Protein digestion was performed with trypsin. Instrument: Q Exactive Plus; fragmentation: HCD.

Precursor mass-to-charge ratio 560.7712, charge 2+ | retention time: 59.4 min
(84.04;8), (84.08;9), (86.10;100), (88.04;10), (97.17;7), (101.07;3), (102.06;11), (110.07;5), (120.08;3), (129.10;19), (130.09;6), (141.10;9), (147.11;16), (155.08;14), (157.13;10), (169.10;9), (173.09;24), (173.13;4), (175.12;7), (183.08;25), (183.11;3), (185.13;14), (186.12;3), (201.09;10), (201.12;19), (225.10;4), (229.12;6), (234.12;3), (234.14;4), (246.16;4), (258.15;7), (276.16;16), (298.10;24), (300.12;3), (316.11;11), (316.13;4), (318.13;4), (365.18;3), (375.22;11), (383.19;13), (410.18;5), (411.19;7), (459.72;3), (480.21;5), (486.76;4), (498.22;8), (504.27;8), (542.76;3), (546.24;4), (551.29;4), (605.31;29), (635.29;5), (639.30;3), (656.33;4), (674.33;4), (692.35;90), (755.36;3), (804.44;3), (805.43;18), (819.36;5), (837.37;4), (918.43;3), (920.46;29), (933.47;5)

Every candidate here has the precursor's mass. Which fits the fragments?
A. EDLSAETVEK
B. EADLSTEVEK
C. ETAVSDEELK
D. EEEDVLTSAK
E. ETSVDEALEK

Answer: B, EADLSTEVEK. The number of matched b and y ions is 4 for A, 10 for B, 1 for C, 1 for D and 3 for E.

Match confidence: 99%
Assignments:
147.11	y(1)
276.16	y(2)
375.22	y(3)
504.27	y(4)
605.31	y(5)
692.35	y(6)
805.43	y(7)
920.46	y(8)
201.09	b(2)
316.11	b(3)
129.10	y(1)-H2O
130.09	y(1)-NH3
258.15	y(2)-H2O
674.33	y(6)-H2O
183.08	b(2)-H2O
298.10	b(3)-H2O
411.19	b(4)-H2O
498.22	b(5)-H2O
102.06	a(1)
173.09	a(2)
173.13	internal LS-CO
183.11	internal LS-H2O
201.12	internal LS
229.12	internal DL
300.12	internal STE-H2O
318.13	internal STE
84.04	E-H2O immonium
84.08	K-NH3 immonium
86.10	L/I immonium
88.04	D immonium